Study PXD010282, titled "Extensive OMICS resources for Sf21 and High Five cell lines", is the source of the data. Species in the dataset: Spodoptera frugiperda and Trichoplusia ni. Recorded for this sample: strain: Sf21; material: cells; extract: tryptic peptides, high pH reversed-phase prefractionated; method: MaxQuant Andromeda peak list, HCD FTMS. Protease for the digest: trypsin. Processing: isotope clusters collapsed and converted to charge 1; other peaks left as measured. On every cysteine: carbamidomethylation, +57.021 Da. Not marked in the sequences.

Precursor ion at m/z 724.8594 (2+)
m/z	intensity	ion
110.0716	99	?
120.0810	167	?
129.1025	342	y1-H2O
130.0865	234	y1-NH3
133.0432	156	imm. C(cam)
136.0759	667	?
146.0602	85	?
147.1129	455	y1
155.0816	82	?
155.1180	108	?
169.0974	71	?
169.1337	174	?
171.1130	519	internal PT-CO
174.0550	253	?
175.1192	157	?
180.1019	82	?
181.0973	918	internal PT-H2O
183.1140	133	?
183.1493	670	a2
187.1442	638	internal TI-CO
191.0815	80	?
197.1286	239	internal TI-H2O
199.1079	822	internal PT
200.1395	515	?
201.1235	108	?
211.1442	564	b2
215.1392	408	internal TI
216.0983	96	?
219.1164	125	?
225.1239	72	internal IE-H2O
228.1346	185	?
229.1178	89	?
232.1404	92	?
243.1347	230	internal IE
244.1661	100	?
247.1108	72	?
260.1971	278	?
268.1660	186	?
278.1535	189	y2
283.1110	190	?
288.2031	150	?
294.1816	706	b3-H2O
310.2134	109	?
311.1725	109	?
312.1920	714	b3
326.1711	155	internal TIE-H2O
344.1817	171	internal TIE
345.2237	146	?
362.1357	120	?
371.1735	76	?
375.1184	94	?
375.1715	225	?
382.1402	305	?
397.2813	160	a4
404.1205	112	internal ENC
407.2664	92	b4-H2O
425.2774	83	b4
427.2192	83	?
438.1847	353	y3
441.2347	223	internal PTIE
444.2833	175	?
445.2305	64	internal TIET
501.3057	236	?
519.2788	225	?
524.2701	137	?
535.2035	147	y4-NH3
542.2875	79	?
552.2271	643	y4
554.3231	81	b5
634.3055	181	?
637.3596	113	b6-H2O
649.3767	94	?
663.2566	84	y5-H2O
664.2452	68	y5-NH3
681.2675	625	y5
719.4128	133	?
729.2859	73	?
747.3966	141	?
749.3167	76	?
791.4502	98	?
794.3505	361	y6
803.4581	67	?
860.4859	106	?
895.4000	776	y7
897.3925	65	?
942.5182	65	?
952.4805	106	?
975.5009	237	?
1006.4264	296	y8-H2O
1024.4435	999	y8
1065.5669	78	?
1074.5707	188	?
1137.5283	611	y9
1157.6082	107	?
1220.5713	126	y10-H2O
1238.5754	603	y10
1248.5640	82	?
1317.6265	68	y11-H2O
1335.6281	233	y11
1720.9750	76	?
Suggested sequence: LPTIETIENCMK (very strong, 99%)
Modified residues: only the fixed ones | Formula: C61H105N15O21S2 | Theoretical neutral mass: 1447.7051 Da | Error: -0.6 ppm | Matched intensity: 64% | Bonds covered: 11 of 11 | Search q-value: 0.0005 | Residues whose order the peaks leave open: none